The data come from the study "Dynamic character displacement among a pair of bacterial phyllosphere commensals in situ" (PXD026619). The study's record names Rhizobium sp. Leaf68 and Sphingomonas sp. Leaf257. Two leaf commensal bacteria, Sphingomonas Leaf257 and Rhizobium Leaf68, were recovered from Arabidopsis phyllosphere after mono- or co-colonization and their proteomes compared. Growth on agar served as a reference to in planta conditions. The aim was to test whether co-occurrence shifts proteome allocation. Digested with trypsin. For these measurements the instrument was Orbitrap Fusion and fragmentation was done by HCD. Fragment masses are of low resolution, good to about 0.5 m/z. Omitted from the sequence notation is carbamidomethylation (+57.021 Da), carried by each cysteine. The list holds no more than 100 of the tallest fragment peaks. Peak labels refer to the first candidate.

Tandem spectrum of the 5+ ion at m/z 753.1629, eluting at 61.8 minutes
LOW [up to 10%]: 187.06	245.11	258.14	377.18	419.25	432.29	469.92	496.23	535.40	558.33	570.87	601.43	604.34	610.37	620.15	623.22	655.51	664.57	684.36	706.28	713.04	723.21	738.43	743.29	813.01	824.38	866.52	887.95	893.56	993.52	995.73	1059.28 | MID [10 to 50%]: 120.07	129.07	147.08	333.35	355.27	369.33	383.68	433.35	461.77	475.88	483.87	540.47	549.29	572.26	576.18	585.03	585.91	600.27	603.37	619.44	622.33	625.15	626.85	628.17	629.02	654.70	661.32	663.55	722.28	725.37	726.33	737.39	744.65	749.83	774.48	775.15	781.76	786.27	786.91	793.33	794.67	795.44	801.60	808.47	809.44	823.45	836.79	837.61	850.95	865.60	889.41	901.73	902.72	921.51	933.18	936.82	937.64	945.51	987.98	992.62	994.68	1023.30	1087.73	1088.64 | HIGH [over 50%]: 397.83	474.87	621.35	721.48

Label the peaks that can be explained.
147.08 is y_1 +K | 377.18 is y_3 +TE | 621.35 is y_5 +PF | 793.33 is y_7 +GD | 994.68 is y_18++ | 1059.28 is y_19++ +E | 1087.73 is y_20++ +G | 774.48 is y_21+++ +F | 889.41 is y_25+++ | 600.27 is b_6 | 737.39 is b_7 +H | 369.33 is b_7++ | 397.83 is b_8++ +G | 433.35 is b_9++ +A | 483.87 is b_10++ +T | 549.29 is b_11++ +M | 585.03 is b_12++ +A | 721.48 is b_15++ +SAD | 823.45 is b_17++ +FG | 887.95 is b_18++ +E | 945.51 is b_19++ +D | 258.14 is y_2-H2O | 603.37 is y_5-H2O | 865.60 is b_9 or y_24+++ | 749.83 is parent-H2O^5 | 120.07 is F immonium | 601.43 is b_6 isotope | 622.33 is y_5 isotope | 738.43 is b_7 isotope

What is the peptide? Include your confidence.
TGRDGIHGATMASADFGEDAEAKRPTVQVGDPFTEK
Assignment confidence: secure